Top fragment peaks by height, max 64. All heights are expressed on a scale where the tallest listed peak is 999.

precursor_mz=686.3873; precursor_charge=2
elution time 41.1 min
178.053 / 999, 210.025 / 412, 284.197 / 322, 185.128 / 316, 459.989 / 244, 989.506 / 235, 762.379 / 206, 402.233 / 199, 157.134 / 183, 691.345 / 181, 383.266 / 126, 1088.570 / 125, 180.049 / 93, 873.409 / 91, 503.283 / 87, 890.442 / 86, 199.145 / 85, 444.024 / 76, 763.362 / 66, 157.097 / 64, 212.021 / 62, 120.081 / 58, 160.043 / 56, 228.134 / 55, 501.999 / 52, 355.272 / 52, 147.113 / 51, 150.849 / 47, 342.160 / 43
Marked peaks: y1 at 147.113; y4 at 402.233; y5 at 503.283; y7 at 691.345; y8 at 762.379; y9 at 890.442; y10 at 989.506; y11 at 1088.570; b2 at 185.128; b3 at 284.197; b4 at 383.266; y9-NH3 at 873.409; a2 at 157.134; a4 at 355.272; internal VV at 199.145; internal VQ at 228.134
Best candidate: AIVVVQAGMTPSAK
Assignment confidence: very high, 99%
Modified residues: none
Molecular formula: C60H106N16O18S
Precursor error: +0.6 ppm
Observed mass: 1370.760 Da

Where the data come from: Protease: trypsin. Spectra from Q Exactive, fragmentation method HCD.